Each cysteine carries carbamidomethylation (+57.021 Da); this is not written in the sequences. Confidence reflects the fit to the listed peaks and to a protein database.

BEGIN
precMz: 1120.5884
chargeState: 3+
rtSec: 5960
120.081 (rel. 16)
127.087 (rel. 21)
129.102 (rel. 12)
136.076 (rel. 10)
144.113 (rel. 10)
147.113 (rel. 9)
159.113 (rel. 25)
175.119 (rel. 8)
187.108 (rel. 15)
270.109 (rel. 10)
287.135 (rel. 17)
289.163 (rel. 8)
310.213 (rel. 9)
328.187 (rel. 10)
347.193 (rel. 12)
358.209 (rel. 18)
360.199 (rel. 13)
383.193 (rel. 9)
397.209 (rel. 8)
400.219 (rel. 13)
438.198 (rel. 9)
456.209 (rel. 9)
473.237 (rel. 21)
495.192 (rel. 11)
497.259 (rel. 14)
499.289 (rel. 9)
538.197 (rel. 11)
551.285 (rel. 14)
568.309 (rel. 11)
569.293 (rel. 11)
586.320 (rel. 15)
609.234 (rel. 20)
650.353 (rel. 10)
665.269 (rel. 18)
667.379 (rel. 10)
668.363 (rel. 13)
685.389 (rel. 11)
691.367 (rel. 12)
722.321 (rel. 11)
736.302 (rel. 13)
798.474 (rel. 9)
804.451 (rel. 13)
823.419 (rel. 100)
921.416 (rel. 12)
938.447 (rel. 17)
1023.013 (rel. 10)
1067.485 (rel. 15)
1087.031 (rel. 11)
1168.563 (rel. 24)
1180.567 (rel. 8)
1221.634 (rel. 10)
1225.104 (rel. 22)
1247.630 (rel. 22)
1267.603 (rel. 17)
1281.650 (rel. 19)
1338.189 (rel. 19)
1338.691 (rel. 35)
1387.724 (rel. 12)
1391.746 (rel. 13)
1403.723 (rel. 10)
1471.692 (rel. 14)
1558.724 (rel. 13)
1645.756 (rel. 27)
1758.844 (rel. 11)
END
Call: [Carbamyl]-SVKDLVILLYETALLSSGFSLEDPQTHANR
Estimated probability: 0.70
Alternative assignments: SVK[Carbamyl]DLVILLYETALLSSGFSLEDPQTHANR (confidence 0.30)
Protein match: Heat shock protein HSP 90-alpha (HSP90AA1, P07900) | Location: 658-687 | Measured neutral mass: 3358.743 Da
Peak annotations (top candidate): y(1) (175.119), y(2) (289.163), y(3) (360.199), y(4) (497.259), y(7) (823.419), y(8) (938.447), y(9) (1067.485), y(10) (1180.567), y(11) (1267.603), y(13) (1471.692), y(14) (1558.724), y(15) (1645.756), y(16) (1758.844), y(20)++ (1087.031), y(21)++ (1168.563), y(22)++ (1225.104), y(23)++ (1281.650), y(24)++ (1338.189), y(25)++ (1387.724), b(3) (358.209), b(4) (473.237), b(5) (586.320), b(6) (685.389), b(7) (798.474), y(8)-NH3 (921.416), b(4)-NH3 (456.209), b(5)-H2O (568.309), b(5)-NH3 (569.293), b(6)-H2O (667.379), b(6)-NH3 (668.363), int DLV (328.187), imm(F) (120.081), imm(Y) (136.076), y(24)++ 13C (1338.691)

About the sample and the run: The biological source of the sample is Homo sapiens. The sample was digested using trypsin. MS2 fragmentation method: HCD.